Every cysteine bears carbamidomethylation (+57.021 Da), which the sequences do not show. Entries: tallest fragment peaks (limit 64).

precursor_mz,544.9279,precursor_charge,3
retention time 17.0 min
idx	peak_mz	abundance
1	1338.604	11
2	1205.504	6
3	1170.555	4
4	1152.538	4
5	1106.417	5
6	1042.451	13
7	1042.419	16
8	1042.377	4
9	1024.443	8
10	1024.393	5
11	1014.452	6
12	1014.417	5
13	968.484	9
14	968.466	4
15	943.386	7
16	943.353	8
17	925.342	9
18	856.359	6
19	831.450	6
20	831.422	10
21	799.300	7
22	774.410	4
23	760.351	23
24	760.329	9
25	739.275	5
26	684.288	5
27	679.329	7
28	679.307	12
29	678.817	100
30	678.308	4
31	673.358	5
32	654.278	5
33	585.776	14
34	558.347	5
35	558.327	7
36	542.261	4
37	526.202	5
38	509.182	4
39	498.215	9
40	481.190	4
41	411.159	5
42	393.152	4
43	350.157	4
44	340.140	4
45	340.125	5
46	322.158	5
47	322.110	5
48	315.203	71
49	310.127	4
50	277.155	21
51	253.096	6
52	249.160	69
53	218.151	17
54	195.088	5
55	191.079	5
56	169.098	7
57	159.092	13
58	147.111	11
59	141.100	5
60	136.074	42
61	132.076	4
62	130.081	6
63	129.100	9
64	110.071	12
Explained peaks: 110.071 imm(H) | 136.074 imm(Y) | 147.111 y1 | 159.092 imm(W) | 169.098 int(PA) | 195.088 int(HG) | 218.151 y2 | 249.160 a2 | 253.096 int(DH) | 277.155 b2 | 315.203 y3 | 340.125 int(SDH) | 542.261 y11++ | 558.327 y6 | 585.776 y12++ | 673.358 y7 | 678.817 y13++ | 760.351 y14++ | 774.410 y8 | 831.422 y9 | 968.484 y10 | 1152.538 y12-H2O | 1170.555 y12 | 1338.604 y13-H2O
What it could be:
1. LYWSDHGTDSGVPAK | 99%
Modified residues: none | Molecular formula: C73H105N19O24 | Mass error: +2.4 ppm | Matched intensity: 66% | Cleavages seen: 12 of 14 | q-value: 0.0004

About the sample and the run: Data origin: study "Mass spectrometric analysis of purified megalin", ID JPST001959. The analysed material came from Rattus rattus. Recorded for this sample: extract: purified megalin with co-purified proteins. Proteolysis: trypsin. Instrument of acquisition: TripleTOF 5600.